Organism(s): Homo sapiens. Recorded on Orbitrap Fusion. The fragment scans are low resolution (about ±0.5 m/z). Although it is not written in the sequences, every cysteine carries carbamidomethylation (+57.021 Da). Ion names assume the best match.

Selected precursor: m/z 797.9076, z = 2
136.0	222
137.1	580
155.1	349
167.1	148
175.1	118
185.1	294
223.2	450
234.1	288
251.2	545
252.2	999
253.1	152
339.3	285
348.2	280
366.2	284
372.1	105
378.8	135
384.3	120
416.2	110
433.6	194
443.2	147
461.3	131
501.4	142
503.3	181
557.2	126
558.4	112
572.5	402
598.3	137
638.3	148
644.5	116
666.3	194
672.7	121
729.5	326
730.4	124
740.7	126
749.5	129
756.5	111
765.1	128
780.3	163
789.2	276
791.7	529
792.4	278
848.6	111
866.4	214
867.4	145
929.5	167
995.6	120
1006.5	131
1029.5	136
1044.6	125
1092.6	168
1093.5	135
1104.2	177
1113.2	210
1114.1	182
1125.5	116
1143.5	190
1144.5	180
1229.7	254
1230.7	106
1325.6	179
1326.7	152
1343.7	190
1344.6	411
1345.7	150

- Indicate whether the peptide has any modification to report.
  Yes, the peptide bears a heavy SILAC label on K13.

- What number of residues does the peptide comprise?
  13 amino acid residues.

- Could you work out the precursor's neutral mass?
  Taking the proton mass 1.00728 off the m/z and then multiplying by 2 gives 1593.801 Da.

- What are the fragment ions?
  155.1: y1 | 252.2: y2 | 339.3: y3 | 929.5: y8 | 1092.6: y9 | 1229.7: y10 | 1344.6: y11 | 251.2: b2 | 366.2: b3 | 503.3: b4 | 666.3: b5 | 384.3: b6++ | 866.4: b7 | 1029.5: b8 | 1143.5: b9 | 572.5: b9++ | 1343.7: b11 | 137.1: y1-H2O | 234.1: y2-H2O | 348.2: b3-H2O | 1125.5: b9-H2O | 1325.6: b11-H2O | 223.2: a2 | 638.3: a5 | 729.5: y6 or y12++ | 789.2: precursor-H2O++ | 136.0: immonium Y | 867.4: b7 isotope | 1093.5: y9 isotope | 1230.7: y10 isotope | 1345.7: y11 isotope

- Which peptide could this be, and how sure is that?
  HLDHYTVYNLSPK(+8)
P(correct): 99%
Other possibilities: none

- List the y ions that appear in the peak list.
  y1, y2, y3, y8, y9, y10 and y11.

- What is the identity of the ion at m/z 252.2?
  You are looking at y2 at m/z 252.2, which corresponds to the last 2 residues (PK), charge 1+.